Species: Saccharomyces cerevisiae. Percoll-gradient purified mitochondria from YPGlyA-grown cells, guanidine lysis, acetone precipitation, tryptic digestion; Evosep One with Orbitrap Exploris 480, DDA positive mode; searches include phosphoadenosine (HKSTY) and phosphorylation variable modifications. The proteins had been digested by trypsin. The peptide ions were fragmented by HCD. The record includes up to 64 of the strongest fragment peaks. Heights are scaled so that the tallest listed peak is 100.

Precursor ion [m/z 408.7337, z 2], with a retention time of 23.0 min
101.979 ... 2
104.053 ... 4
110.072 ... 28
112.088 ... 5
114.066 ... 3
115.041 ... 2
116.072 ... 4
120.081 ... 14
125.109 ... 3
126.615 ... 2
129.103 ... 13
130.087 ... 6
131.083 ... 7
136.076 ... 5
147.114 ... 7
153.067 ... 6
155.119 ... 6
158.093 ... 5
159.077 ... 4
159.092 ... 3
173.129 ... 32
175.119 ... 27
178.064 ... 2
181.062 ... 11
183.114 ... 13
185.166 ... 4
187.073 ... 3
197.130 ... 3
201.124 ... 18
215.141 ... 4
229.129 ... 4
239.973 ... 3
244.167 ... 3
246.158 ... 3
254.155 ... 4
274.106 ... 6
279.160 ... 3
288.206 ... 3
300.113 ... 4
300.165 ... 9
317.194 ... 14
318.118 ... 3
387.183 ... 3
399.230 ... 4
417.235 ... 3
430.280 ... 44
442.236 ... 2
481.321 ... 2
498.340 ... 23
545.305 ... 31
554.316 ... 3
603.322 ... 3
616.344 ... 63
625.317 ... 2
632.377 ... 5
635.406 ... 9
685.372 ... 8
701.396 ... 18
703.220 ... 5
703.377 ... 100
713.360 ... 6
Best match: LSADLAAR
Confidence in the match: 0.99
Close rivals: none found
Modifications: none | Elemental formula: C34H61N11O12 | Error: +3.3 ppm | Share of listed intensity explained: 61% | Bond coverage: 7 of 7 | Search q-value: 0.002 | From protein: Citrate synthase, mitochondrial (CIT1, P00890) | Measured neutral mass: 815.453 Da | Order not fixed by the main ion series: none
Marked peaks:
101.979 ... 2 = ?
104.053 ... 4 = ?
110.072 ... 28 = ?
112.088 ... 5 = immonium R-NH3
114.066 ... 3 = ?
115.041 ... 2 = ?
116.072 ... 4 = ?
120.081 ... 14 = ?
125.109 ... 3 = ?
126.615 ... 2 = ?
129.103 ... 13 = ?
130.087 ... 6 = ?
131.083 ... 7 = SA-CO internal
136.076 ... 5 = ?
147.114 ... 7 = ?
153.067 ... 6 = ?
155.119 ... 6 = ?
158.093 ... 5 = y1-NH3+
159.077 ... 4 = SA internal
159.092 ... 3 = ?
173.129 ... 32 = a2+
175.119 ... 27 = y1+
178.064 ... 2 = ?
181.062 ... 11 = ?
183.114 ... 13 = b2-H2O+
185.166 ... 4 = ?
187.073 ... 3 = AD internal
197.130 ... 3 = ?
201.124 ... 18 = b2+
215.141 ... 4 = ?
229.129 ... 4 = y2-NH3+
239.973 ... 3 = ?
244.167 ... 3 = a3+
246.158 ... 3 = y2+
254.155 ... 4 = ?
274.106 ... 6 = SAD internal
279.160 ... 3 = ?
288.206 ... 3 = ?
300.113 ... 4 = ?
300.165 ... 9 = y3-NH3+
317.194 ... 14 = y3+
318.118 ... 3 = ?
387.183 ... 3 = ?
399.230 ... 4 = ?
417.235 ... 3 = ?
430.280 ... 44 = y4+
442.236 ... 2 = ?
481.321 ... 2 = ?
498.340 ... 23 = ?
545.305 ... 31 = y5+
554.316 ... 3 = ?
603.322 ... 3 = ?
616.344 ... 63 = y6+
625.317 ... 2 = ?
632.377 ... 5 = ?
635.406 ... 9 = ?
685.372 ... 8 = ?
701.396 ... 18 = ?
703.220 ... 5 = ?
703.377 ... 100 = y7+
713.360 ... 6 = ?